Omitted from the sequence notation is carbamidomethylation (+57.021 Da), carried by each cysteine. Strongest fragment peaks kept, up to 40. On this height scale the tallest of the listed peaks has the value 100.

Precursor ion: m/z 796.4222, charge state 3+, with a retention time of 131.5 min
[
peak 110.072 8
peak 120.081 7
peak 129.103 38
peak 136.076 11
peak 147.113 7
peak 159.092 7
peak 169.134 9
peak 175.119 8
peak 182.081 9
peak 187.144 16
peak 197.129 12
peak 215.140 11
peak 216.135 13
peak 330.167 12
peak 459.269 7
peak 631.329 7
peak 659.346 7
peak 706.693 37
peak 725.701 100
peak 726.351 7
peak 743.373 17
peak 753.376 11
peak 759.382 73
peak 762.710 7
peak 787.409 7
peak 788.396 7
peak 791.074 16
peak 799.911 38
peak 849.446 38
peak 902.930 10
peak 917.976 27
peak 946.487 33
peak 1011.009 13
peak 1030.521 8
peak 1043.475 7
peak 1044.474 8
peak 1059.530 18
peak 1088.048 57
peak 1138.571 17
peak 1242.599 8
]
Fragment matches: 129.103 [y1-H2O], 216.135 [b2], 1242.599 [y12-NH3], 159.092 [imm. W], 147.113 [y1], 787.409 [y14 2+]
Top candidate: SKLDAEVAKWDDSGNDIIVLAK
Estimated confidence: uncertain, 60%
Other candidates: -

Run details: The sample was prepared from Homo sapiens. Recorded for this sample: material: brain tissue; clinical group: idiopathic Parkinson's disease. Proteins were digested with trypsin. Instrument = Q Exactive HF; fragmentation = HCD.